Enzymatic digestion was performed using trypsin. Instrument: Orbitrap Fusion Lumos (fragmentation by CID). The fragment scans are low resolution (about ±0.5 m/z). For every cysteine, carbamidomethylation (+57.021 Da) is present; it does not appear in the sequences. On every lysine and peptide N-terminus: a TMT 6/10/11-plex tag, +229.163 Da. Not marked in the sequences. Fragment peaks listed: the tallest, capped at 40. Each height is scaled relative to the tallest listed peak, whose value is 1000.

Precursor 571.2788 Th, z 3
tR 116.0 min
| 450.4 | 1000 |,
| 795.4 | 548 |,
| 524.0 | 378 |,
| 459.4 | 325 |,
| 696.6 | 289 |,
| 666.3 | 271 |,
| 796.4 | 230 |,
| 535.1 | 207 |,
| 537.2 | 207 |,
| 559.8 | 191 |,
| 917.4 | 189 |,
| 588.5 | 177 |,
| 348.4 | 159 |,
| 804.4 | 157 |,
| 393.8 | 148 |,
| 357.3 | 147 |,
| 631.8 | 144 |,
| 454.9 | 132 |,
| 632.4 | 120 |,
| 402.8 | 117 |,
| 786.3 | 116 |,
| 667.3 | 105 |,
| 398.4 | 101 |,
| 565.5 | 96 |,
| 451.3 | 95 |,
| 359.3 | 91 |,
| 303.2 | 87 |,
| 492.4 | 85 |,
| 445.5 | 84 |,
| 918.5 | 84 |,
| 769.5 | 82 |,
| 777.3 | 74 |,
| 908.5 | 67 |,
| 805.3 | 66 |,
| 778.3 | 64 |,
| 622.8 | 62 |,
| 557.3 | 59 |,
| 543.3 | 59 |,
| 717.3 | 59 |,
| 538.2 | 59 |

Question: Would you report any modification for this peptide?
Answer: Modifications to report: none.

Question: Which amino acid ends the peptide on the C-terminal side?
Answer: R, that is, arginine.

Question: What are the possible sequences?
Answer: {"NVNCSIEESFQR": "secure, 99%"}

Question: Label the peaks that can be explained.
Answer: 450.4 [y3 or b6-H2O^2], 795.4 [y6], 524.0 [b7^2], 459.4 [b6^2], 666.3 [y5], 796.4 [y6 iso1], 537.2 [y4], 917.4 [b6], 588.5 [b8^2], 804.4 [b5], 631.8 [b9^2], 454.9 [y7^2], 786.3 [b5-H2O], 667.3 [y5 iso1], 398.4 [y6^2], 565.5 [p-H2O^3], 303.2 [y2], 918.5 [b6 iso1], 769.5 [b11^2], 777.3 [y6-H2O], 908.5 [y7], 805.3 [b5 iso1], 622.8 [b9-H2O^2], 557.3 [b3], 717.3 [b4], 538.2 [y4 iso1]

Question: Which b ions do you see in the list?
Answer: b3, b4, b5, b6, b7, b8, b9 and b11.